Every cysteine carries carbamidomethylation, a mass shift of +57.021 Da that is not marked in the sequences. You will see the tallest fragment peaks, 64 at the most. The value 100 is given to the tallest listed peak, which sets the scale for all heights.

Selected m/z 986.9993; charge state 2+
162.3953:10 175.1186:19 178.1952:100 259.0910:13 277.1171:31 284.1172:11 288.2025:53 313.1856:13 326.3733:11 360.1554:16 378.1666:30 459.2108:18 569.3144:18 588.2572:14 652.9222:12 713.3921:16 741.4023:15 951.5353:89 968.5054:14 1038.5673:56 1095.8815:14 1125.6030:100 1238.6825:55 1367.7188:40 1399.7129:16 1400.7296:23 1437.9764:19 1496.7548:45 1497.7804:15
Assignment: FETVEELSSPLTAHVTGR, 0.99
PTMs: none
Error: -3.1 ppm
Bond coverage: 11 of 17
Protein: Retinoid isomerohydrolase (RPE65, Q16518)
Peptide ends: one end was not made by the enzyme
Order not shown by the fragments: F1-E2, P10-L11, T12-A13, H14-G17
What each peak is:
- y1, 175.1186
- y5, 569.3144
- y7, 741.4023
- y9, 951.5353
- y10, 1038.5673
- y11, 1125.6030
- y12, 1238.6825
- y13, 1367.7188
- y14, 1496.7548
- b2, 277.1171
- b3, 378.1666
- b3-H2O, 360.1554
- b5-H2O, 588.2572
- int. EE, 259.0910
- int. ETVE, 459.2108

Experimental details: Source species: Homo sapiens. Sample conditions: material: retinal pigment epithelium, organelle-enriched fraction; clinical group: no AMD (Minnesota Grading System stage 1). Enzyme used for proteolysis: trypsin. Spectra were acquired on Orbitrap Fusion Lumos.